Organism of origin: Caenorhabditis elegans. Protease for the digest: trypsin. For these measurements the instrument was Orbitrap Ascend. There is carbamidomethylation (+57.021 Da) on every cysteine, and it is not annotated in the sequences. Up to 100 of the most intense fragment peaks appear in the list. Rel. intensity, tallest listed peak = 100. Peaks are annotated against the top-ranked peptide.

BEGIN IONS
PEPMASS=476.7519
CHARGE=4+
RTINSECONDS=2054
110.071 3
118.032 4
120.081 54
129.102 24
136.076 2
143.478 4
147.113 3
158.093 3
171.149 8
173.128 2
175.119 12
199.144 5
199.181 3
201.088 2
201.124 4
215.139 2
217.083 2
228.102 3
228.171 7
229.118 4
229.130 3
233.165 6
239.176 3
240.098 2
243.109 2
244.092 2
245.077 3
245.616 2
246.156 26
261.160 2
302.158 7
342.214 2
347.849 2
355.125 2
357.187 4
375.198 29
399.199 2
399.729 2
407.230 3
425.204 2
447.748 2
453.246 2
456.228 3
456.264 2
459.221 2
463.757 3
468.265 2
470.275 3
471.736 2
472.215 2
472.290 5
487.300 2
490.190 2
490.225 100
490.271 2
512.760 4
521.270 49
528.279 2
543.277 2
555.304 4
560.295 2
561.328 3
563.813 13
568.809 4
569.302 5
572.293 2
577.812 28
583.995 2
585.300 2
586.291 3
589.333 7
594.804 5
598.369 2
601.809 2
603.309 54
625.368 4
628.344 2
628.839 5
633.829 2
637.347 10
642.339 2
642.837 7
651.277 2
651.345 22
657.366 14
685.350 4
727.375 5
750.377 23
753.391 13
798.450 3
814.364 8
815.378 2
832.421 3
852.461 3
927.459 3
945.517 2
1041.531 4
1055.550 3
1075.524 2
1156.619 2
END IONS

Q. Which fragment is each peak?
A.
ion	m/z
y1	175.119
y2	246.156
y3	375.198
y4	490.225
y4++	245.616
y5	603.309
y5++	302.158
y6	750.377
b2	228.171
b3	342.214
b4	470.275
b5	598.369
b7	798.450
b7++	399.729
b8++	463.757
b9	1041.531
b9++	521.270
b9+++	347.849
b10++	577.812
b11++	651.345
y1-NH3	158.093
y2-NH3	229.130
y3-H2O	357.187
y4-H2O	472.215
y5-H2O	585.300
b4-NH3	453.246
b9-NH3++	512.760
b10-H2O++	568.809
b10-NH3++	569.302
b11-H2O++	642.339
b11-NH3++	642.837
int. AE	201.088
int. DL-CO	201.124
int. DE-CO	217.083
int. DL	229.118
int. LF-CO	233.165
int. NQ	243.109
int. QD	244.092
int. DE	245.077
int. LF	261.160
imm(F)	120.081

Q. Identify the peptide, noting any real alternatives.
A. VKNQKAEQDLFIDEAR
How sure: near certain, 99%

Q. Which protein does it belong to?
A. Condensin complex subunit dpy-26 (dpy-26, G5EGE9), residues 866 to 881.

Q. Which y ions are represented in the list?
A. y1, y2, y3, y4, y5 and y6.